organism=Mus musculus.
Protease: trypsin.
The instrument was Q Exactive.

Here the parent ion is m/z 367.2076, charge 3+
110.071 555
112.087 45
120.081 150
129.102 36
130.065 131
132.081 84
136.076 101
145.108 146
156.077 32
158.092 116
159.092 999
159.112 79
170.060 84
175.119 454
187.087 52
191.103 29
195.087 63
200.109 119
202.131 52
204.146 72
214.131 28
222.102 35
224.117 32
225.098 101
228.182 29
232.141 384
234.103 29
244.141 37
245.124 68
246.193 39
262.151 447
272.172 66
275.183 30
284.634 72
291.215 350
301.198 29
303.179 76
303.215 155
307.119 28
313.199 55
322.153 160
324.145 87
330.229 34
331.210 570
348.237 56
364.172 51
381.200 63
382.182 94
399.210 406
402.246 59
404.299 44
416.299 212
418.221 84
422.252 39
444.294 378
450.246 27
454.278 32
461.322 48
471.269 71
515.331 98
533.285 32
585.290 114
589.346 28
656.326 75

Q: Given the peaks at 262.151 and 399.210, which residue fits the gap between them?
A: The difference is 137.059, which corresponds to histidine (H), residue mass 137.059.

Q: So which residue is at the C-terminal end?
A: The residue is arginine (R).

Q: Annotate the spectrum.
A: 175.119 y1 +R, 262.151 y2 +S, 399.210 y3 +H, 200.109 y3 2+, 585.290 y4 +W, 656.326 y5 +A, 232.141 b1 +(+144.10)-S, 331.210 b2 +V, 444.294 b3 +L, 515.331 b4 +A, 158.092 y1-NH3, 244.141 y2-H2O, 245.124 y2-NH3, 381.200 y3-H2O, 382.182 y3-NH3, 191.103 y3-H2O 2+, 284.634 y4-NH3 2+, 313.199 b2-H2O, 204.146 a1, 303.215 a2, 416.299 a3, 225.098 internal HS, 324.145 internal WH, 110.071 imm H, 112.087 imm R-NH3, 159.092 imm W, 145.108 tag ion

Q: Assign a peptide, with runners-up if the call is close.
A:
  (+144.10)-SVLAWHSR: 99%